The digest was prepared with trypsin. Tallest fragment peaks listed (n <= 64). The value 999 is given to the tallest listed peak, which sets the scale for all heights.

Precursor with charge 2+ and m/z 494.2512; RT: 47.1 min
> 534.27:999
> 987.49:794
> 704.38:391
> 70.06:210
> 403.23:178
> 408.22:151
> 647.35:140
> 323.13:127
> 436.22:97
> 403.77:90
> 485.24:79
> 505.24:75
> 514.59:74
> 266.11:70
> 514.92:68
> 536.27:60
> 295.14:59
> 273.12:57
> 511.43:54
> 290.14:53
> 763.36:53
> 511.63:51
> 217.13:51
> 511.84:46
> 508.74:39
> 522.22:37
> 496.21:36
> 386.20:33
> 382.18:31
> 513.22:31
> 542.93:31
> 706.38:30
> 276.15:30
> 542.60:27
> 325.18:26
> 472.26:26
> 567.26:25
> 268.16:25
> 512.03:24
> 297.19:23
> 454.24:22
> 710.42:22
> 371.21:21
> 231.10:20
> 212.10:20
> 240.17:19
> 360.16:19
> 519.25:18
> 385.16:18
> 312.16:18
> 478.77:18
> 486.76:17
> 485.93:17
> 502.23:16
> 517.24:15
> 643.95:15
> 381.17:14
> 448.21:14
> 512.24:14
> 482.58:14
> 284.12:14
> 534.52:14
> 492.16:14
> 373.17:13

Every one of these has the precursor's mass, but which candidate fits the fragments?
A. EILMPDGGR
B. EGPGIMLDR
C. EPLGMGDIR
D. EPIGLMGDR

Answer: B (EGPGIMLDR).

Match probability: 99%
Assignments: int GPG at 212.10; b_3-18 at 266.11; int PGI at 268.16; y_2-17 at 273.12; b_3 at 284.12; y_2 at 290.14; b_4-18 at 323.13; int MLD at 360.16; y_3-17 at 386.20; y_3 at 403.23; b_5-18 at 436.22; b_5 at 454.24; parent-18(2+) at 485.24; y_4-17 at 517.24; y_4 at 534.27; b_6-18 at 567.26; y_5 at 647.35; y_6 at 704.38; parent at 987.49